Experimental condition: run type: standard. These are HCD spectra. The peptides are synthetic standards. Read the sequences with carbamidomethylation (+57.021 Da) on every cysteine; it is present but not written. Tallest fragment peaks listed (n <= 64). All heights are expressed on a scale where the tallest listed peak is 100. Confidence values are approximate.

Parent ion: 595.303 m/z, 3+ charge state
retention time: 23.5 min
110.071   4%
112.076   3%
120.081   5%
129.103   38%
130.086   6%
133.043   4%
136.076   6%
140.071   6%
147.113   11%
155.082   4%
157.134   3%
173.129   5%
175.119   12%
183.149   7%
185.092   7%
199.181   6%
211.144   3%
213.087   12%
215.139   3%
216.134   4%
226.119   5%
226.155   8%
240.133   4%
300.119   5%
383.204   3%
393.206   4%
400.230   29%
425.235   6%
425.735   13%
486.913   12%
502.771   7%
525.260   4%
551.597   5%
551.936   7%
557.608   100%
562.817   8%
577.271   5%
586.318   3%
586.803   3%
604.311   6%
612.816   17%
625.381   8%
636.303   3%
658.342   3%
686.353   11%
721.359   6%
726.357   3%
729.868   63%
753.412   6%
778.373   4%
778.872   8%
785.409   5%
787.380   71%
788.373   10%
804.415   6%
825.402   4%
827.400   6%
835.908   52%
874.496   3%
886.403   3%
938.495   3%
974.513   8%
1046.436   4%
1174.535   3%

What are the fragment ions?
m/z 557.608: y(15)+++
m/z 787.380: y(14)++
m/z 729.868: y(13)++
m/z 835.908: y(15)++
m/z 400.230: y(4)
m/z 612.816: y(11)++
m/z 175.119: y(1)
m/z 486.913: y(13)+++
m/z 213.087: int. PD
m/z 686.353: y(12)++
m/z 625.381: y(6)
m/z 226.155: int. PK
m/z 778.872: y(14)-NH3++
m/z 185.092: int. PD-CO
m/z 183.149: a(2)
m/z 827.400: y(15)-NH3++
m/z 721.359: y(13)-NH3++
m/z 120.081: imm. F
m/z 226.119: int. PGA
m/z 785.409: y(7)
m/z 300.119: int. PDS
m/z 525.260: y(14)+++
m/z 778.373: y(14)-H2O++
m/z 133.043: imm. C(cam)
m/z 155.082: int. PG
m/z 393.206: y(7)++
m/z 383.204: y(4)-NH3
m/z 211.144: b(2)

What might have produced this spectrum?
LPDSFPRGECPKPGAR
Certainty: confident
Alternatives: none